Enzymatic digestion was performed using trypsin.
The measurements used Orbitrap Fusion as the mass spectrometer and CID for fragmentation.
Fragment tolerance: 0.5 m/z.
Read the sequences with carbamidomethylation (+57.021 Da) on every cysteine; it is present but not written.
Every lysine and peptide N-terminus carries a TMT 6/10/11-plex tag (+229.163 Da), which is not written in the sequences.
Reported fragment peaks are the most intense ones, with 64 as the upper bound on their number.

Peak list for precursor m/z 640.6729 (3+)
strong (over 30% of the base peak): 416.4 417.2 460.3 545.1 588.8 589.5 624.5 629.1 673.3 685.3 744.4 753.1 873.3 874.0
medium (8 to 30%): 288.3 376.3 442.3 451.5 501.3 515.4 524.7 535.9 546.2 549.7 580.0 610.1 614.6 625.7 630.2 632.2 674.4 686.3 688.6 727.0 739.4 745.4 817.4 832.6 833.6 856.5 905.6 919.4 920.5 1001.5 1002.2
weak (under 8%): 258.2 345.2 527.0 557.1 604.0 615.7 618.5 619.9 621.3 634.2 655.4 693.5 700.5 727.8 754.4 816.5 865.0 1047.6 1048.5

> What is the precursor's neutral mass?
With 1.00728 as the proton mass, (m/z − 1.00728) × 3 = 1918.997 Da.

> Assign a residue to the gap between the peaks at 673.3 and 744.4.
Gap of 71.1 observed, consistent with residue mass 71.0 for alanine (A).

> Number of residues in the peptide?
Its length is 14 residues.

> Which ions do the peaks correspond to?
y2 = 288.3, y3 = 416.4, y5 = 673.3, y6 = 744.4, y8 = 1001.5, y8²⁺ = 501.3, y10²⁺ = 618.5, b2 = 442.3, b3 = 557.1, b4 = 685.3, b5 = 832.6, b6 = 919.4, b7 = 1047.6, b7²⁺ = 524.7, b8²⁺ = 588.8, b9²⁺ = 624.5, b10²⁺ = 688.6, b11²⁺ = 753.1, b12²⁺ = 817.4, y5-H2O = 655.4, y9-H2O²⁺ = 535.9, b7-H2O²⁺ = 515.4, b8-H2O²⁺ = 580.0, y4 or y9²⁺ = 545.1, y7 or b13²⁺ = 873.3, y5 13C = 674.4, b4 13C = 686.3, y6 13C = 745.4, b5 13C = 833.6

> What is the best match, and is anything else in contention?
IVDQFSQEAQEQIR 0.99

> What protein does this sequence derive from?
Phosphoglycerate dehydrogenase (PAPYR_6384, A0ABQ8UHT1), residues 29 to 42.

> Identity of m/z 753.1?
At m/z 753.1 the ion is b11²⁺, which denotes the first 11 residues (IVDQFSQEAQE), charge 2+.

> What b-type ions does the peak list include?
b2, b3, b4, b5, b6, b7, b8, b9, b10, b11 and b12.